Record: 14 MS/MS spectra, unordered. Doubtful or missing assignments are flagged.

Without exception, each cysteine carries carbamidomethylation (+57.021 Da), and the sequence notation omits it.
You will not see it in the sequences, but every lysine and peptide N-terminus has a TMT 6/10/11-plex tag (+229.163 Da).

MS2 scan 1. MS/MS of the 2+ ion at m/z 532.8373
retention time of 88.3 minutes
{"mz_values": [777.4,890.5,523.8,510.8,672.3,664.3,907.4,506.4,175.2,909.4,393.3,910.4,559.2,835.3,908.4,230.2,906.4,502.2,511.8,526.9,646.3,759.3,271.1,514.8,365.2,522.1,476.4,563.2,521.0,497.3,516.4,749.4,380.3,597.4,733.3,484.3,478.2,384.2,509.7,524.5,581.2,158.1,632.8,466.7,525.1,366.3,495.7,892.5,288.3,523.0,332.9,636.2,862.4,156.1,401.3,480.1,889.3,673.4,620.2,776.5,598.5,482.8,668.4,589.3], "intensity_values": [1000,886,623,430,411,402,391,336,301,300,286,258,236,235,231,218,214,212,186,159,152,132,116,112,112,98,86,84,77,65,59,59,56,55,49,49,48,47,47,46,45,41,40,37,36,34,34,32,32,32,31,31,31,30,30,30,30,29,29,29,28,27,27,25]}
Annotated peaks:
777.4,b5+
890.5,b6+
523.8,prec-H2O++
672.3,y6+
664.3,b4+
506.4,b2+
175.2,y1+
393.3,b1+
559.2,y5+
502.2,y4+
646.3,b4-H2O+
271.1,y2-NH3+ or y5-H2O++
365.2,a1+
563.2,b3+
484.3,y4-H2O+
478.2,a2+
384.2,y3-NH3+
158.1,y1-NH3+
288.3,y2+
401.3,y3+
673.4,y6+ M+1
Peptide call: YLGTLLR
Confidence in the match: likely, 70%
Next best: YIGTIIR [long shot, 30%]

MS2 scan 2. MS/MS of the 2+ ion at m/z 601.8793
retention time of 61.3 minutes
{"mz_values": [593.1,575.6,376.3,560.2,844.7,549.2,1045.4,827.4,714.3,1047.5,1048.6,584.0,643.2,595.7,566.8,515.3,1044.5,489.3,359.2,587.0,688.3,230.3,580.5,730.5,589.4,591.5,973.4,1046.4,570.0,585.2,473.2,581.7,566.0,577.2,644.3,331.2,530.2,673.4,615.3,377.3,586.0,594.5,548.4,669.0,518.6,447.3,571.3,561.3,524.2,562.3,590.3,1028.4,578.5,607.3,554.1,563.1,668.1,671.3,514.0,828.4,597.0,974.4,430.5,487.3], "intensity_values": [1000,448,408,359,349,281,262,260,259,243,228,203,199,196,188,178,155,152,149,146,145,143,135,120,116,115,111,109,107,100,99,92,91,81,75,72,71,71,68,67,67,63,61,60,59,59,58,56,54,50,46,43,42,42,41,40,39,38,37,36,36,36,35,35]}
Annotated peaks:
593.1,prec-H2O++
376.3,y1+
560.2,y3+
844.7,y6+
827.4,b6+
714.3,b5+
643.2,b4+
489.3,y2+
359.2,b1+
730.5,y5+
473.2,b2+
644.3,b4+ M+1
331.2,a1+
530.2,b3+
673.4,y4+
615.3,a4+
377.3,y1+ M+1
561.3,y3+ M+1
828.4,b6+ M+1
Peptide call: ENGLALK
Confidence in the match: near certain, 98%

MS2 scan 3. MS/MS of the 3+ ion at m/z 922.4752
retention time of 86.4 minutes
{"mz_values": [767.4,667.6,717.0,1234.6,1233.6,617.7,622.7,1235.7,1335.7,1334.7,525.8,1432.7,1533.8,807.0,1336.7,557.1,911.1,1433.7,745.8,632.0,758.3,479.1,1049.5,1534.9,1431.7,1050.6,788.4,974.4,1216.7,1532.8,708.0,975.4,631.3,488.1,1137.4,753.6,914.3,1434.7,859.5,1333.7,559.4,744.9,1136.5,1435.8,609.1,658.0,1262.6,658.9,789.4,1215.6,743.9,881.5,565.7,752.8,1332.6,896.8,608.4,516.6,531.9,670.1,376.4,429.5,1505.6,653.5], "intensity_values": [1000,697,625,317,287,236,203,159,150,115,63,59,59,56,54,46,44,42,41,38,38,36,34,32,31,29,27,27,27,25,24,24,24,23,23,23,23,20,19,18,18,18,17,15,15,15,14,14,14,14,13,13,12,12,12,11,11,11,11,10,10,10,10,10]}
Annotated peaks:
1233.6,y10+
617.7,y10++
1334.7,y11+
1049.5,y8+
1431.7,b13+
1050.6,y8+ M+1
788.4,b6+
974.4,b8+
1532.8,b14+
789.4,b6+ M+1
Peptide call: TEEGAASVSSLAVTPSPATDSSDK
Confidence in the match: very likely, 90%

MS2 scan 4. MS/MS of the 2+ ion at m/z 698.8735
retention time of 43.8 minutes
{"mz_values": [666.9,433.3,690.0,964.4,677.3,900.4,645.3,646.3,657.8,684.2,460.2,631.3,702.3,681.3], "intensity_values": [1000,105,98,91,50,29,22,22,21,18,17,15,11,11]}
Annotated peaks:
433.3,y2+
690.0,prec-H2O++
964.4,b6+
677.3,y4-H2O+
460.2,b2+
702.3,b4+
Peptide call: TEIEM(ox)DGK
Confidence in the match: very likely, 90%

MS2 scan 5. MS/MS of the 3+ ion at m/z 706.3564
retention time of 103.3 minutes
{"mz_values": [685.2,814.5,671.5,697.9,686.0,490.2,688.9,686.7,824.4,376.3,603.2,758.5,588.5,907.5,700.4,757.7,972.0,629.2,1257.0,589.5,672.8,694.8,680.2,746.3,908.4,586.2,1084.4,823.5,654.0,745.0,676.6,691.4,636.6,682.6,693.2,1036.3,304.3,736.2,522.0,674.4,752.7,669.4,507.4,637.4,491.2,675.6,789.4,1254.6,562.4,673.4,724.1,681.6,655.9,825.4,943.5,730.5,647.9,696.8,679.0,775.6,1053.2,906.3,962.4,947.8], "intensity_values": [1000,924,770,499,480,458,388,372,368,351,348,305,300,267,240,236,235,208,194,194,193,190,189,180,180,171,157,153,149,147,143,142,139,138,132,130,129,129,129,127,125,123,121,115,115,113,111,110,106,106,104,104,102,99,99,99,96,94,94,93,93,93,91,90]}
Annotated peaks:
814.5,b13++
490.2,y3+
603.2,y4+
700.4,prec-H2O+++
757.7,b12++
972.0,b15++
629.2,b4+
586.2,b9++ or y4-NH3+
745.0,y12++
636.6,y10++
522.0,b8++
491.2,y3+ M+1
789.4,b5+
943.5,b7+
Peptide call: GQLTCGPVEEDVLWER
Confidence in the match: very likely, 90%

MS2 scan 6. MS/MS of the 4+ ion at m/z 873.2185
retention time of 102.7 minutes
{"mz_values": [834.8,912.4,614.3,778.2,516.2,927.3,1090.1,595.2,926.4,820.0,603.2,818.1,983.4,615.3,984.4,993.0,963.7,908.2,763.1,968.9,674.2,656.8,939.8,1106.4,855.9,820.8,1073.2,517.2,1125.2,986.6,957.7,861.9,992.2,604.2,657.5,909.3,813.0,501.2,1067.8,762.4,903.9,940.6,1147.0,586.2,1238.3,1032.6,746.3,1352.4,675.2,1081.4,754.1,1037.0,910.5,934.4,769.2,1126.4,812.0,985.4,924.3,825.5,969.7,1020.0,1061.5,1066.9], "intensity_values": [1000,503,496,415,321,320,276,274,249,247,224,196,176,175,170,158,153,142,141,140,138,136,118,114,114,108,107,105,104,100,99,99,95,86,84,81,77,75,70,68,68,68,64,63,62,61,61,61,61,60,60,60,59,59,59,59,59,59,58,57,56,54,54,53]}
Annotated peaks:
912.4,y18++
614.3,b4+
516.2,y5+
926.4,b16++
820.0,y16++
603.2,y6+
983.4,b17++
615.3,b4+ M+1
908.2,y9+
763.1,y15++
968.9,y19++
674.2,y7+
517.2,y5+ M+1
604.2,y6+ M+1
909.3,y9+ M+1
501.2,b3+
675.2,y7+ M+1
Peptide call: TVAIPSGESQINQIALNPTGTFLYAASGNAVR
Confidence in the match: very likely, 90%

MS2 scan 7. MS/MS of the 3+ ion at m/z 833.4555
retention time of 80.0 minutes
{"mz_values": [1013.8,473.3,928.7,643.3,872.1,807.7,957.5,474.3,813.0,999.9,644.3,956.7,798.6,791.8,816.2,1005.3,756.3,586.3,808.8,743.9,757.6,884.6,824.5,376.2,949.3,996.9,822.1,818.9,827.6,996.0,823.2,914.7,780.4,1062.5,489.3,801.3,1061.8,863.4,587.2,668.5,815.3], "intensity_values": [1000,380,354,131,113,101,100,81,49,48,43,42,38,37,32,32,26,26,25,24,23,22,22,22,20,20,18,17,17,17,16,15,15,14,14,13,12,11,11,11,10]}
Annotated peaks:
1013.8,b17++
473.3,y2+
928.7,b15++
643.3,y4+
872.1,b14++
807.7,b13++
957.5,b7+
474.3,y2+ M+1
644.3,y4+ M+1
756.3,y5+
586.3,y3+
743.9,b12++
884.6,y6+
376.2,y1+
587.2,y3+ M+1
Peptide call: HSVDSDSLSSELQQLGLPK
Confidence in the match: near certain, 99%

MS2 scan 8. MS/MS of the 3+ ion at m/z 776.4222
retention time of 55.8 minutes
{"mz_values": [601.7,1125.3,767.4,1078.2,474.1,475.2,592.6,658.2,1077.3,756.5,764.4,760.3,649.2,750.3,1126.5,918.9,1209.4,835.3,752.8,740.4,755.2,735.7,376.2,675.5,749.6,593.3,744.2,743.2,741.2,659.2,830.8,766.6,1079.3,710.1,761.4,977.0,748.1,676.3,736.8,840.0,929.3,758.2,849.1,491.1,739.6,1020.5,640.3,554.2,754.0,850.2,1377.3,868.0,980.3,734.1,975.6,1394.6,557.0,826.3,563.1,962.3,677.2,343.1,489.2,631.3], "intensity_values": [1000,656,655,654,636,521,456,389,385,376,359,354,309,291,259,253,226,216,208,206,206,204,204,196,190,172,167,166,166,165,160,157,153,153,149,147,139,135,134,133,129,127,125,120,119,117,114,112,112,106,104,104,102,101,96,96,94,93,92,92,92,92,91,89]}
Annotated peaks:
601.7,y10++
1125.3,b9+
474.1,y2-NH3+
658.2,b4+
649.2,y4+
1126.5,b9+ M+1
918.9,b17++
835.3,y15++
755.2,b5+
376.2,y1+
743.2,y13++
659.2,b4+ M+1
830.8,b15-H2O++
840.0,b15++
849.1,y6+
491.1,y2+
739.6,b13++
640.3,b11++ or b4-H2O+
554.2,b9-H2O++
557.0,b3+
563.1,b9++
489.2,y7++
631.3,b11-H2O++ or y4-H2O+
Peptide call: TLLTPSGPEPGAQAEGTDK
Confidence in the match: near certain, 99%

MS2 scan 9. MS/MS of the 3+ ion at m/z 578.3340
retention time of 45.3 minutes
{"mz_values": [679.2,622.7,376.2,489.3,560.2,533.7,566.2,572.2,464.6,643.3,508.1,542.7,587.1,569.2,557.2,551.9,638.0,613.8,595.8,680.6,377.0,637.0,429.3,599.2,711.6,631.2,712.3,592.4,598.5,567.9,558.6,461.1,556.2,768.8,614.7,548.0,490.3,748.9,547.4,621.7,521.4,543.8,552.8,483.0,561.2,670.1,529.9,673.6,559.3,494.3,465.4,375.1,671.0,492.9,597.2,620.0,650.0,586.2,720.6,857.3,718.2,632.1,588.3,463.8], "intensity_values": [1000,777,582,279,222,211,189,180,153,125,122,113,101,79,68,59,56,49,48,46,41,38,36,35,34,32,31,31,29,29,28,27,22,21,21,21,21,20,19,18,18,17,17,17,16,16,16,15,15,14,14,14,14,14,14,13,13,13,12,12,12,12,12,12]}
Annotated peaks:
679.2,b12++
622.7,b11++
376.2,y1+
489.3,y2+
560.2,y3+
464.6,b7++
508.1,b8++
542.7,b9-H2O++
587.1,b10++
377.0,y1+ M+1
429.3,b6++
631.2,y4+
490.3,y2+ M+1
561.2,y3+ M+1
632.1,y4+ M+1
Peptide call: GVVDEQASSAALK
Confidence in the match: near certain, 99%

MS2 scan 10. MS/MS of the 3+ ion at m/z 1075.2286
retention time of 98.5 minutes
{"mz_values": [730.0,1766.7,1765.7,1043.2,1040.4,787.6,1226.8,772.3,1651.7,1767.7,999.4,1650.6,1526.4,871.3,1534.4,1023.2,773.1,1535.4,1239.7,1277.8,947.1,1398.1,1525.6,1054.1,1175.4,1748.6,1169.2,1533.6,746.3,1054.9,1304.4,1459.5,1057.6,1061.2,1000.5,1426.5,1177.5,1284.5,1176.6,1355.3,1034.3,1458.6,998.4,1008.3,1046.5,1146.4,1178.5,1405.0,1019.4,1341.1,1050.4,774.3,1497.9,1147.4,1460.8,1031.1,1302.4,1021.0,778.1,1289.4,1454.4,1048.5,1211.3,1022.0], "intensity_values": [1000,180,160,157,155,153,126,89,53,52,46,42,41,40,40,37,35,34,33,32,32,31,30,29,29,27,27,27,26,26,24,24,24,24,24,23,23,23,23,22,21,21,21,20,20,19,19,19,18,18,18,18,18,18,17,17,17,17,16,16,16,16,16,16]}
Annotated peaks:
730.0,y10++
1766.7,b14+ M+1
1765.7,b14+
787.6,y11++
1226.8,y19++
772.3,b5+
1651.7,b13+ M+1
999.4,b7+
1650.6,b13+
871.3,b6+
773.1,b5+ M+1
746.3,y6+
1000.5,b7+ M+1
1177.5,y18++
1284.5,y20++
1458.6,y10+
Peptide call: SLLNDVQFGQFGDDPKEEVMVLER
Confidence in the match: near certain, 99%

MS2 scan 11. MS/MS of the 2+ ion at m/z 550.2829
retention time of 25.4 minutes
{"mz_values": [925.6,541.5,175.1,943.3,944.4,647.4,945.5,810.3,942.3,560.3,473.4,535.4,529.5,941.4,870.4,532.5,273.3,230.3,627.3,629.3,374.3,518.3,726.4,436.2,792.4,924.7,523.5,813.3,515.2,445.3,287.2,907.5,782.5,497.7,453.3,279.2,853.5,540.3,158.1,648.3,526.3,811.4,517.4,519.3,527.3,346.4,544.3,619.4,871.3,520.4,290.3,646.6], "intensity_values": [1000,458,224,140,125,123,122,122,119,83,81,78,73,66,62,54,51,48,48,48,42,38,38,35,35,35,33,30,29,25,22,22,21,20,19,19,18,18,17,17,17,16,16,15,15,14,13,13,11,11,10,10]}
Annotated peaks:
925.6,b7+
541.5,prec-H2O++
175.1,y1+
647.4,b5+
810.3,b6+
560.3,b4+
473.4,b3+
273.3,y2-NH3+
627.3,y5+
629.3,b5-H2O+
374.3,b2+
726.4,y6+
436.2,y3-NH3+
792.4,b6-H2O+
813.3,y7+
445.3,a3+
287.2,b1+
907.5,b7-H2O+
782.5,a6+
648.3,b5+ M+1
811.4,b6+ M+1
Peptide call: GSVSSYDR
Confidence in the match: near certain, 99%

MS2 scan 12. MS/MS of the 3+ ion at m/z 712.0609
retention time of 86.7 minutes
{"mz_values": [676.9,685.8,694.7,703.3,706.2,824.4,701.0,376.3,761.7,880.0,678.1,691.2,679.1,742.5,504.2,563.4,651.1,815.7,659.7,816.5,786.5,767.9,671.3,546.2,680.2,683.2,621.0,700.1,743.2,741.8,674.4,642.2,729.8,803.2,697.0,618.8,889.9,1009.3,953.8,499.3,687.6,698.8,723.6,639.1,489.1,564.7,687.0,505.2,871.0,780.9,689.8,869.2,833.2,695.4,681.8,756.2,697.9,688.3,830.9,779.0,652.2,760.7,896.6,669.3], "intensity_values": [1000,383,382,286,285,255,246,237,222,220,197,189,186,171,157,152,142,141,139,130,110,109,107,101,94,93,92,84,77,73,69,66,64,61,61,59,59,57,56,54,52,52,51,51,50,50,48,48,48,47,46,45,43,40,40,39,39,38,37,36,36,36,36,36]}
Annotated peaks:
706.2,prec-H2O+++
376.3,y1+
880.0,b12++
742.5,b10++
504.2,y2+
563.4,b7++
651.1,y3+
815.7,b11++
621.0,b8++
1009.3,y6+
499.3,b6++
689.8,y9++
756.2,b4+
652.2,y3+ M+1
Peptide call: IHLYIQQDDQFQK
Confidence in the match: near certain, 99%

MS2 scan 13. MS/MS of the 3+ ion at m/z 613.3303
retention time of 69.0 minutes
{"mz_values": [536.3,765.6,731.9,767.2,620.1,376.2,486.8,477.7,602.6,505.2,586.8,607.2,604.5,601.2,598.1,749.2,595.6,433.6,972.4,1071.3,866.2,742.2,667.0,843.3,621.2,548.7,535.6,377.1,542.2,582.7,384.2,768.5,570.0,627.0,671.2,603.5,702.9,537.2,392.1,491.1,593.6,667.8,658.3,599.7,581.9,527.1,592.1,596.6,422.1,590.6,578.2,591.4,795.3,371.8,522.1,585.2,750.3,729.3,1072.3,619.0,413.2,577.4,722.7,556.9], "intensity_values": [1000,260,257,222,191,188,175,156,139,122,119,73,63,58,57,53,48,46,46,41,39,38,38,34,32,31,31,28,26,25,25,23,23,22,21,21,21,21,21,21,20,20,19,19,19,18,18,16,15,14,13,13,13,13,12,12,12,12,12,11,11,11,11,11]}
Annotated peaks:
536.3,b8++
731.9,b11++
767.2,y4+
620.1,y3+
376.2,y1+
486.8,b7++
477.7,b7-H2O++
505.2,y2+
749.2,y4-H2O+
972.4,b7+
1071.3,b8+
866.2,y5+
742.2,b5+
843.3,b6+
621.2,y3+ M+1
548.7,y7++
377.1,y1+ M+1
671.2,b4+
750.3,y4-H2O+ M+1
1072.3,b8+ M+1
Peptide call: CAPLATEVFDEK
Confidence in the match: near certain, 99%

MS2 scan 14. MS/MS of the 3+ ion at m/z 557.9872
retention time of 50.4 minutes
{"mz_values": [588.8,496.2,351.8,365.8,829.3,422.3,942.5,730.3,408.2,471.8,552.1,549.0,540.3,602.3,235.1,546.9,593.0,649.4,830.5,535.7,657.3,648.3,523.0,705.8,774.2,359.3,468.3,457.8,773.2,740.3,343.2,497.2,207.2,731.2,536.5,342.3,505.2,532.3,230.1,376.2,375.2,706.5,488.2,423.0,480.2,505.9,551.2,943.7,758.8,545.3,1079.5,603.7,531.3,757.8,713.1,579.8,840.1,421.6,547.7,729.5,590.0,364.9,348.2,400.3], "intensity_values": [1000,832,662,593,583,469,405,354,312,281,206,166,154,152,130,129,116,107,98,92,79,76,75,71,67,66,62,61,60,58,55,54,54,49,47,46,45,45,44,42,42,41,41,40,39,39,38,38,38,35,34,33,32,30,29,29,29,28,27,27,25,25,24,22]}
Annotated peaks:
588.8,y10++
496.2,b2+
365.8,y6++ or b4++
829.3,y7+
422.3,b5++
942.5,y8+ or b6+
730.3,y6+ or b4+
471.8,y8++ or b6++
552.1,prec-H2O+++
540.3,y9++
602.3,y5+
593.0,b8++
649.4,b9++
830.5,y7+ M+1
535.7,b7++
657.3,y11++
705.8,b10++
497.2,b2+ M+1
375.2,y3+
488.2,y4+
1079.5,y9+
Peptide call: EHPHIVQNLLSR
Confidence in the match: near certain, 99%

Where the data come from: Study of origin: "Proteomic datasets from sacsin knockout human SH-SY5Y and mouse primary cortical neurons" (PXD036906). This one is from Mus musculus. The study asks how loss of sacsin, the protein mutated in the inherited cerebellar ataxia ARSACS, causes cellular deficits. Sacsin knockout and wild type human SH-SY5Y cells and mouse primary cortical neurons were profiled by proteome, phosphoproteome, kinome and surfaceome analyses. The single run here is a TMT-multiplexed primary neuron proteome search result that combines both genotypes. Digestion was done with trypsin. Fragment ions were generated by CID. Fragment m/z values are accurate only to about 0.5.